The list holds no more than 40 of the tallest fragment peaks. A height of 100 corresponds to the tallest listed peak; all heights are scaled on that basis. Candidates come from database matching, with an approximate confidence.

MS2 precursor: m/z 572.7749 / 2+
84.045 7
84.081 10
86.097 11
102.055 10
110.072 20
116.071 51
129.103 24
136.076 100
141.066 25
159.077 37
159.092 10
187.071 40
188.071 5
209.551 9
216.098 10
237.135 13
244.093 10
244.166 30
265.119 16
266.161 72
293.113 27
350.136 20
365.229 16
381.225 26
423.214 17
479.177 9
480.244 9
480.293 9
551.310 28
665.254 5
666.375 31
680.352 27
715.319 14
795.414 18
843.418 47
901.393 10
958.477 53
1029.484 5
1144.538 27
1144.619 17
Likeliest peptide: GEYEWVHKP, 99%
Precursor error: +0.3 ppm
Matched intensity: 77%
Bonds covered: 7 of 8
Protein: Ribosome production factor 1 (RPF1, Q9H9Y2)
Location: 329-337
Protein's organism: Homo sapiens
Observed mass: 1143.535 Da
Fragment assignments:
imm(E-18)	84.045
imm(K-17)	84.081
imm(E)	102.055
imm(H)	110.072
y1	116.071
imm(Y)	136.076
a2	159.077
imm(W)	159.092
b2	187.071
int VH	237.135
y2	244.166
int EY-28	265.119
int HK	266.161
int EY	293.113
b3	350.136
int VHK	365.229
y3	381.225
int WVH	423.214
b4	479.177
y4	480.293
int WVHK	551.310
b5	665.254
y5	666.375
y6	795.414
b7	901.393
y7	958.477
b8	1029.484
precursor	1144.538

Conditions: organism=Homo sapiens. Experimental condition: material: ovarian tumor tissue; clinical group: high-grade serous ovarian carcinoma; extract: MHC class I immunoprecipitated peptides (W6/32). Keep in mind that nobody digested this sample with a protease before measuring it. Instrument used: Q Exactive HF.